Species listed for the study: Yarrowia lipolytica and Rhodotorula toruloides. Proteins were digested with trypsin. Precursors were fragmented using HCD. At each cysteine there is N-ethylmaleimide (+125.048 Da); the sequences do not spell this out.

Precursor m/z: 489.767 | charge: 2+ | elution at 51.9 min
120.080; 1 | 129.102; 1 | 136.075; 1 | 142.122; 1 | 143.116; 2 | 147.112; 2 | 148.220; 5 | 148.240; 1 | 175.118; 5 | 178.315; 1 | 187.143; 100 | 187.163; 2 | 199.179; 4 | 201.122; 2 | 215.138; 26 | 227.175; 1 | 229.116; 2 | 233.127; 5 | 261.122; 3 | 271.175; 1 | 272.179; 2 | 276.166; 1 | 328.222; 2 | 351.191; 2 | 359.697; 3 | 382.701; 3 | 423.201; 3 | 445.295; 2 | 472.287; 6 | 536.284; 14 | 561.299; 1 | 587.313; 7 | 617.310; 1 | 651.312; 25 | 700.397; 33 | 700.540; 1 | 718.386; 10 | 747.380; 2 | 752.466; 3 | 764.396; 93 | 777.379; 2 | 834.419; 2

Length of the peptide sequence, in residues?
The peptide has 8 residues.

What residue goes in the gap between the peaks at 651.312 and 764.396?
Subtraction gives 113.084, which matches the residue mass of leucine or isoleucine (L/I) (113.084).

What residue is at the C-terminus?
Arginine [R].

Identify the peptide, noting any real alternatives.
TILDLM[Oxidation]TR - 0.99

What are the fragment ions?
175.118 y1 | 187.143 a2 | 199.179 internal IL-CO | 201.122 internal LD-CO | 215.138 b2 | 227.175 internal IL | 229.116 internal LD | 276.166 y2 | 328.222 b3 | 382.701 y6^2 | 423.201 y3 | 472.287 y4-CH4SO | 536.284 y4 | 587.313 y5-CH4SO | 651.312 y5 | 700.397 y6-CH4SO | 764.396 y6

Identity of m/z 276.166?
m/z: 276.166 | Ion: y2 | Description: the last 2 residues (TR), charge 1+

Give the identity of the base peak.
m/z 187.143, ion a2, the first 2 residues (TI), charge 1+, minus CO.